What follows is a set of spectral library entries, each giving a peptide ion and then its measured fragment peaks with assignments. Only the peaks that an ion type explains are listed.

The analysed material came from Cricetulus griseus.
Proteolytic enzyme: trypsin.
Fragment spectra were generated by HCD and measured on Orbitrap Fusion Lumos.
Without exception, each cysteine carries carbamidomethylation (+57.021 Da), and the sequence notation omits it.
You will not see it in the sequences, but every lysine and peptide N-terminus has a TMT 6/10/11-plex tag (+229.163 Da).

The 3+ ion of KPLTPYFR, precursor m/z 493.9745
230.170 10000 [intact tag] | 893.488 3307 [y_7]
449.810 2554 [b_4++] | 175.119 1425 [y_1]
582.304 1246 [y_4] | 294.218 1139 [b_1++]
565.278 839 [y_4-NH3] | 120.081 810 [immonium F]
440.805 755 [b_4-H2O++] | 399.286 665 [b_3++]
Confidence: 0.98

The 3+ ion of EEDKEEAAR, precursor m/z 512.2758
609.817 10000 [b_6++] | 175.119 9799 [y_1]
230.170 8080 [intact tag] | 466.772 7032 [y_6++]
545.296 4382 [b_5++] | 645.335 3697 [b_7++]
317.193 2869 [y_3] | 603.283 2631 [b_3]
446.236 2560 [y_4] | 588.807 2229 [y_8++]
480.775 1836 [b_4++] | 359.214 1809 [b_1]
524.285 1781 [y_7++] | 331.217 1701 [a_1]
158.092 1694 [y_1-NH3] | 488.255 1414 [b_2]
Confidence: 0.99

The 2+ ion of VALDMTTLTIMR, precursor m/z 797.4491
230.171 10000 [intact tag] | 966.513 5552 [y_8]
628.388 5068 [b_4] | 1265.661 3872 [y_11]
329.240 3579 [b_1] | 301.244 3350 [a_1]
175.119 2808 [y_1] | 400.276 2668 [b_2]
759.428 2106 [b_5] | 961.524 2004 [b_7]
860.476 1809 [b_6] | 943.513 1765 [b_7-H2O]
1081.539 1699 [y_9] | 1194.623 1471 [y_10]
1157.645 1404 [b_9-H2O] | 289.133 1141 [y_2-NH3]
513.361 1088 [b_3] | 842.466 894 [b_6-H2O]
1175.656 733 [b_9] | 306.160 668 [y_2]
1074.607 659 [b_8] | 835.473 616 [y_7]
215.139 584 [internal TL] | 520.292 564 [y_4]
Confidence: 0.99

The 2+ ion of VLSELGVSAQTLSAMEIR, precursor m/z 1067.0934
230.170 10000 [intact tag] | 329.239 2024 [b_1]
175.119 1664 [y_1] | 301.244 1624 [a_1]
1362.706 1289 [y_13] | 658.398 1228 [b_4]
442.323 1155 [b_2] | 1804.947 1105 [y_17]
828.503 1100 [b_6] | 288.203 1063 [y_2]
1475.791 984 [y_14] | 1691.864 850 [y_16]
1206.618 610 [y_11] | 630.403 536 [a_4]
927.571 525 [b_7] | 529.357 483 [b_3]
Confidence: 0.99